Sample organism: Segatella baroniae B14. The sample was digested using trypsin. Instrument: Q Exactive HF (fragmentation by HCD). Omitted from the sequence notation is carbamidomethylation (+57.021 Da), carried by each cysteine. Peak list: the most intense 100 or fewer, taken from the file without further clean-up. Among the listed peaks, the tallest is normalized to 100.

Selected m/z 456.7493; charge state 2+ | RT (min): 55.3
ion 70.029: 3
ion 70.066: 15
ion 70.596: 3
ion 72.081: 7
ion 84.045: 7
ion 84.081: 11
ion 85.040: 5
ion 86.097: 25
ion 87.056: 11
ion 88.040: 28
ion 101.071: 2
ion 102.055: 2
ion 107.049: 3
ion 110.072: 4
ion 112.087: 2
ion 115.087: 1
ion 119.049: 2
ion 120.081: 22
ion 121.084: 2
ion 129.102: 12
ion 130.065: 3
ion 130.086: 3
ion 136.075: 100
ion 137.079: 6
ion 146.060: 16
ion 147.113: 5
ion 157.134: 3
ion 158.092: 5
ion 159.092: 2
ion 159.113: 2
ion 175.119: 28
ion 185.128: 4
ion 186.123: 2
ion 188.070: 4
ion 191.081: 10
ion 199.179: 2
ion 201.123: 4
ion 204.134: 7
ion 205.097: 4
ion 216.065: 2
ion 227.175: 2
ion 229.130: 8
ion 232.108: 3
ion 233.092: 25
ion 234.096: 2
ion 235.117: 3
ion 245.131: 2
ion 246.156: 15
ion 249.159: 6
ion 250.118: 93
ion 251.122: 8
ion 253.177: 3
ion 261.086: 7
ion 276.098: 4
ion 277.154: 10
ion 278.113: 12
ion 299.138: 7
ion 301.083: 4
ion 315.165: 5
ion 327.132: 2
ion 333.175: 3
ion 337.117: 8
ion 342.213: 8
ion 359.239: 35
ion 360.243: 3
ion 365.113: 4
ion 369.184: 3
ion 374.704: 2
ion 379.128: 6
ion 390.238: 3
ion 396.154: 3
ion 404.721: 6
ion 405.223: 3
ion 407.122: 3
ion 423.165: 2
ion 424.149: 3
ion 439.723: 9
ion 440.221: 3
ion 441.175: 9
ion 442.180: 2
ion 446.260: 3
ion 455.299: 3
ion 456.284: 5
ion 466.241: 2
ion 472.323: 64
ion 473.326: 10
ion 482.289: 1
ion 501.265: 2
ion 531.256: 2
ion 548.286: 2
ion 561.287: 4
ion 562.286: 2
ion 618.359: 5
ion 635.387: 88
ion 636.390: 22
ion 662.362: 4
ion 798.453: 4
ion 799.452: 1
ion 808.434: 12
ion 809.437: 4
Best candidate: NYYLLAR
Conf.: 0.99
Next best: none
Modified residues: none; Calculated monoisotopic mass: 911.4865 Da; Protein: Peptidoglycan hydrolase (PBR_2078, D8DY42); Protein positions: 207-213; Species: Segatella baroniae
Assignments:
Imm-Y 136.08
a2 250.12
y5 635.39
y4 472.32
y3 359.24
y1 175.12
Imm-L/I 86.10
y5 13C 636.39
y2 246.16
b2 278.11
a1 87.06
y4 13C 473.33
internal YL 277.15
b3 441.18
y3-NH3 342.21
y2-NH3 229.13
a2 13C 251.12
internal YY-CO 299.14
b2-NH3 261.09
internal YL-CO 249.16
Imm-Y 13C 137.08
y1-NH3 158.09
y5-NH3 618.36
y6 798.45
internal LA 185.13
y3 13C 360.24
internal LA-CO 157.13
b3-NH3 424.15
internal YLL 390.24
Imm-R-NH3 112.09
internal LL 227.18
internal YY 327.13
internal LL-CO 199.18
b3-H2O 423.17
b3 13C 442.18
y6 13C 799.45